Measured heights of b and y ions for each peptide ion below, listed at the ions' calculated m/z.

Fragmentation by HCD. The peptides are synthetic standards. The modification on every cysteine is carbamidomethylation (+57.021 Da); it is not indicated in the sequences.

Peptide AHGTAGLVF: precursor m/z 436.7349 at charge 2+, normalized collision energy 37
166.086	999	y1+
209.103	380	b2+
248.119	20	b6++
265.155	100	y2+
266.125	140	b3+
367.172	130	b4+
438.210	90	b5+
495.231	669	b6+
608.315	519	b7+
707.383	30	b8+

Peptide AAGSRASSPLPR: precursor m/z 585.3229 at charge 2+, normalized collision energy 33
143.081	140	b2+
175.119	365	y1+
200.103	54	b3+
272.172	333	y2+
287.135	32	b4+
344.672	32	b8++
393.199	97	b9++
443.236	172	b5+
449.741	21	b10++
482.309	269	y4+
485.775	32	y9++
498.267	21	b11++
514.286	86	y10++
549.804	43	y11++
569.341	183	y5+
601.305	54	b7+
656.373	365	y6+
688.337	258	b8+
727.410	526	y7+
785.390	32	b9+
898.474	999	b10+
995.527	150	b11+

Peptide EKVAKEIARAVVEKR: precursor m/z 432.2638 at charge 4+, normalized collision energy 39
175.119	789	y1+
258.145	70	b2+
303.214	999	y2+
347.889	10	y9+++
351.219	30	y6++
357.213	90	b3+
428.250	150	b4+
429.269	50	y7++
432.257	290	y3+
433.602	70	y11+++
457.281	30	y12+++
464.788	420	y8++
490.303	30	y13+++
513.309	80	b9++
521.330	699	y9++
531.325	220	y4+
556.345	30	b5+
585.851	979	y10++
598.362	40	b11++
630.393	70	y5+
649.899	250	y11++
685.417	330	y12++
701.430	150	y6+
734.952	40	y13++
869.509	40	b8+
1195.716	20	b11+

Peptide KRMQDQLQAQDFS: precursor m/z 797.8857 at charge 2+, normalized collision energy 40
106.050	20	y1+
253.118	190	y2+
285.203	110	b2+
394.198	140	b6++
416.244	60	b3+
450.740	110	b7++
514.769	100	b8++
544.302	160	b4+
550.287	70	b9++
614.317	20	b10++
659.329	999	b5+
671.830	20	b11++
787.388	450	b6+
900.472	300	b7+
1028.531	260	b8+
1099.568	90	b9+
1227.626	20	b10+
1342.653	60	b11+

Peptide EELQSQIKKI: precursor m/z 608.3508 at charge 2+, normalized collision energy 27
132.102	115	y1+
259.092	768	b2+
260.197	826	y2+
372.177	211	b3+
388.292	557	y3+
422.766	154	y7++
479.308	999	y8++
500.235	115	b4+
501.376	154	y4+
542.803	384	b9++
543.830	230	y9++
587.267	115	b5+
715.326	135	b6+
716.466	960	y6+
828.410	211	b7+
844.525	634	y7+
957.609	730	y8+
1084.600	135	b9+

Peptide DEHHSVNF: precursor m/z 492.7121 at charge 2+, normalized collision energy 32
166.086	906	y1+
245.077	67	b2+
260.101	40	b4++
280.129	360	y2+
303.617	293	b5++
353.151	266	b6++
382.136	639	b3+
410.173	639	b7++
519.195	746	b4+
603.289	53	y5+
606.227	999	b5+
705.295	440	b6+
740.347	67	y6+
819.338	400	b7+

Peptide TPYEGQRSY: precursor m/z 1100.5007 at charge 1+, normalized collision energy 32
199.108	60	b2+
362.171	140	b3+
425.214	120	y3+
491.214	260	b4+
610.294	999	y5+
676.294	100	b6+
739.337	120	y6+
832.395	310	b7+
902.400	170	y7+
919.427	110	b8+
999.453	210	y8+

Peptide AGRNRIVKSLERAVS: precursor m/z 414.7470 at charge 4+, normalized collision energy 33
106.050	460	y1+
129.066	20	b2+
205.118	30	y2+
278.159	180	b5++
285.167	20	b3+
328.202	120	b9+++
334.701	80	b6++
365.896	30	b10+++
384.235	180	b7++
408.911	10	b11+++
432.257	160	y4+
445.259	20	y8++
448.283	659	b8++
460.944	999	b12+++
484.623	470	b13+++
491.799	70	b9++
517.646	230	b14+++
548.341	20	b10++
561.299	410	y5+
612.862	70	b11++
674.383	120	y6+
726.431	20	b13++
761.415	80	y7+

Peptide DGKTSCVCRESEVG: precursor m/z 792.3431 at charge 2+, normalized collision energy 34
175.108	120	y2+
301.151	250	b3+
402.198	609	b4+
640.772	130	b11++
649.261	110	b6+
676.326	130	y6+
705.293	769	b12++
706.319	200	y12++
734.830	290	y13++
754.827	310	b13++
836.357	380	y7+
935.425	320	y8+
1095.456	410	y9+
1182.488	999	y10+
1283.536	989	y11+

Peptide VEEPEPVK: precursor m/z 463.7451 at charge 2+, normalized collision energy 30
147.113	180	y1+
229.118	889	b2+
246.181	30	y2+
285.168	90	y5++
343.234	849	y3+
358.161	80	b3+
472.277	70	y4+
569.329	999	y5+
698.372	599	y6+
827.415	579	y7+